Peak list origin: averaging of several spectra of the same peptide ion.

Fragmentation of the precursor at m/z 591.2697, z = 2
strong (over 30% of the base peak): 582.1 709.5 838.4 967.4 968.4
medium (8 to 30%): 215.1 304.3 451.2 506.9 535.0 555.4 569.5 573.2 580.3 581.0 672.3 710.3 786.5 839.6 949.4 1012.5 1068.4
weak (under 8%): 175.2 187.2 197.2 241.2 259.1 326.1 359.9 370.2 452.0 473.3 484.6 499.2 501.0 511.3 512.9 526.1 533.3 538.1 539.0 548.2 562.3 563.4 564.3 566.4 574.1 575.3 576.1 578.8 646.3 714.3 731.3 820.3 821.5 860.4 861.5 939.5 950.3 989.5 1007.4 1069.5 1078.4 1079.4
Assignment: LTEEEEFER [0.99]
Modified residues: none | Elemental formula: C50H76N12O21 | Calculated mass: 1180.5248 Da | Share of listed intensity explained: 67% | Protein: EKC/KEOPS complex subunit cgi121 (cgi121, Q9P7J3) | Residues: 112-120 | Organism: Schizosaccharomyces pombe | Residues the ladder does not order: none
Peaks accounted for: y(1) (175.2) | a(2) (187.2) | b(2)-H2O (197.2) | b(2) (215.1) | y(2) (304.3) | b(3)-H2O (326.1) | y(3) (451.2) | b(4) (473.3) | y(8)^2 (535.0) | y(4)-H2O (562.3) | y(4) (580.3) | precursor-H2O^2 (582.1) | y(5) (709.5) | b(6) (731.3) | y(6)-H2O (820.3) | y(6) (838.4) | y(6) M+1 (839.6) | b(7)-H2O (860.4) | b(7)-H2O M+1 (861.5) | y(7)-H2O (949.4) | y(7) (967.4) | y(7) M+1 (968.4) | b(8)-H2O (989.5) | b(8) (1007.4) | y(8) (1068.4) | y(8) M+1 (1069.5)

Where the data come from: Source species: Schizosaccharomyces pombe. The technique used to fragment the peptides was CID. Fragments were measured at unit resolution, so match them within 0.5 m/z.